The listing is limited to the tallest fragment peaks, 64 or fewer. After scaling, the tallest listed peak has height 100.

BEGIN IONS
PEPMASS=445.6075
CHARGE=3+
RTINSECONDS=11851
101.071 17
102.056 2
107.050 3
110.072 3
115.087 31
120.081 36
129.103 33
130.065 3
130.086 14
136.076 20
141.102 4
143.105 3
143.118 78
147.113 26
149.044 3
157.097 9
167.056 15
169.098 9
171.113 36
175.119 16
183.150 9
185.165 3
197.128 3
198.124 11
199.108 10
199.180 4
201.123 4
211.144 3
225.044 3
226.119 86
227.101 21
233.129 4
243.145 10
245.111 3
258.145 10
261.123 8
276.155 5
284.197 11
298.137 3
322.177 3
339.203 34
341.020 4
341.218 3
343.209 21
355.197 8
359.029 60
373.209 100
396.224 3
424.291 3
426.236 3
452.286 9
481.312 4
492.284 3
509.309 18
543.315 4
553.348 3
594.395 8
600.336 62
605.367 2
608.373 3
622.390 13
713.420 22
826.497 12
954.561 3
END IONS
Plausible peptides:
* GLLPQLLGVAPEK, 0.50
* GLIPQLIGVAPEK, 0.50
Mass alone cannot separate the I and L versions.
Ion assignments (top candidate):
147.113 → y1
276.155 → y2
373.209 → y3
543.315 → y5
600.336 → y6
713.420 → y7
826.497 → y8
954.561 → y9
171.113 → b2
284.197 → b3
509.309 → b5
622.390 → b6
129.103 → y1-H2O
130.086 → y1-NH3
258.145 → y2-H2O
355.197 → y3-H2O
426.236 → y4-H2O
492.284 → b5-NH3
605.367 → b6-NH3
143.118 → a2
481.312 → a5
594.395 → a6
141.102 → int. AP-CO
157.097 → int. GV
169.098 → int. AP
183.150 → int. LP-CO
198.124 → int. PQ-CO
199.108 → int. PE-CO
211.144 → int. LP
226.119 → int. PQ
227.101 → int. PE
339.203 → int. LPQ
341.218 → int. LGVA
452.286 → int. LLPQ
608.373 → int. PQLLGV
101.071 → immonium Q
102.056 → immonium E

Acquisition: The sample was obtained from Homo sapiens. Sample details: material: cell line; strain: OVCAR3. Digestion of the proteins employed trypsin. Fragmentation = HCD.